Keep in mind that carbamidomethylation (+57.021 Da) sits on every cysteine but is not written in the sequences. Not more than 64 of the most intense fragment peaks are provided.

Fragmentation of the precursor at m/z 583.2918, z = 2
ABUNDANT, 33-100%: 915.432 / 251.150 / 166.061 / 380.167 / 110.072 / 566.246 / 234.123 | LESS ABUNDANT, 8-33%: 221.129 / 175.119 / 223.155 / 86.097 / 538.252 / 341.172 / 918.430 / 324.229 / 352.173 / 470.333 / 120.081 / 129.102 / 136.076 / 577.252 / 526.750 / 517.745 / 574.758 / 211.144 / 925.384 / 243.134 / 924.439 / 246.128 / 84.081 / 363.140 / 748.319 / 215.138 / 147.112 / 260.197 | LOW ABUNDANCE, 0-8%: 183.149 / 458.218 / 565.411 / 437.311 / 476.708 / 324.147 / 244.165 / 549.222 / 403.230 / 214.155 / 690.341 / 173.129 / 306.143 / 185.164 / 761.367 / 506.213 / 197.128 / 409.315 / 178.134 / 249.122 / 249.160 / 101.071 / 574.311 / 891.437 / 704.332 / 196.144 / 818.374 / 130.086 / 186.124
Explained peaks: {"y1 +R": 175.119, "y3 +LD": 403.230, "y5 +WD": 704.332, "y6 +N": 818.374, "y7 +P": 915.432, "y7++": 458.218, "y8++ +H": 526.750, "b2 +IH": 251.150, "y8-H2O++": 517.745, "a2": 223.155, "imm. L/I": 86.097, "imm. H": 110.072}
Shortlist:
1. IHPNWDLDR, 99%
Mods: none; Molecular formula: C52H76N16O15; Theoretical neutral mass: 1164.5676 Da; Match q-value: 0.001; Protein match: Peptidase S1 domain-containing protein (PSYICH_LOCUS12986, A0A9P0D011); Organism: Psylliodes chrysocephalus; Neutral mass: 1164.569 Da; Order not fixed by the main ion series: W5-D6, L7-D8

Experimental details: The analysed material came from Psylliodes chrysocephalus. The sample: material: whole body, adult females (pool of 4). Enzymatic digestion was performed using trypsin. For these measurements the instrument was Q Exactive and fragmentation was done by HCD.